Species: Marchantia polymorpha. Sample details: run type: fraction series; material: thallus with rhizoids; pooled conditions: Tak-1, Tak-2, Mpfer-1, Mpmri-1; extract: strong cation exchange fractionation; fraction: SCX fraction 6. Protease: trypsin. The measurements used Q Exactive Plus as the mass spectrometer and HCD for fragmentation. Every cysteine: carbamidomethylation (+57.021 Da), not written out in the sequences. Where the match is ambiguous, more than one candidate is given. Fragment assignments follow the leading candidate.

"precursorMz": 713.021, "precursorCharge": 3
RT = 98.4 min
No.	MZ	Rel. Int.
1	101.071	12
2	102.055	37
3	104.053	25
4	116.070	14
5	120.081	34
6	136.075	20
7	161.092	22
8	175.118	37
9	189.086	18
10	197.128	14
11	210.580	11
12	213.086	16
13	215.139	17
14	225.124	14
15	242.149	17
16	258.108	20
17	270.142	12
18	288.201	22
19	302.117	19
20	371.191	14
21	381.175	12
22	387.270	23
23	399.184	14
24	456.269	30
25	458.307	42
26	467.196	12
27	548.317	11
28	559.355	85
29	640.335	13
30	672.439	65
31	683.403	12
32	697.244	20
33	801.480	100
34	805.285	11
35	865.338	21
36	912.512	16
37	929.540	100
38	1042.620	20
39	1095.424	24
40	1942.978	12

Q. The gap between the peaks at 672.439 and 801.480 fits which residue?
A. That is a gap of 129.041, so it matches glutamate (E) (residue mass 129.043).

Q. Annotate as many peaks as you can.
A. 175.118 (y1 +R), 288.201 (y2 +I), 387.270 (y3 +V), 458.307 (y4 +A), 559.355 (y5 +T), 672.439 (y6 +L), 801.480 (y7 +E), 929.540 (y8 +Q), 1042.620 (y9 +I), 189.086 (b2 +TS), 467.196 (b4 +MF), 697.244 (b6 +DD), 865.338 (b8 +PA), 1095.424 (b10 +TE), 912.512 (y8-NH3), 456.269 (y8-H2O++), 302.117 (b3-H2O), 161.092 (a2), 197.128 (internal LT-H2O), 213.086 (internal DP), 215.139 (internal LT), 242.149 (internal IQ), 258.108 (internal QE), 270.142 (internal PAT), 371.191 (internal EIQ), 399.184 (internal PATE), 101.071 (imm Q), 102.055 (imm E), 104.053 (imm M), 120.081 (imm F)

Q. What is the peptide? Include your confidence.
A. TSMFDDPATEIQELTAVIR 0.99

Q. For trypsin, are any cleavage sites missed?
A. None.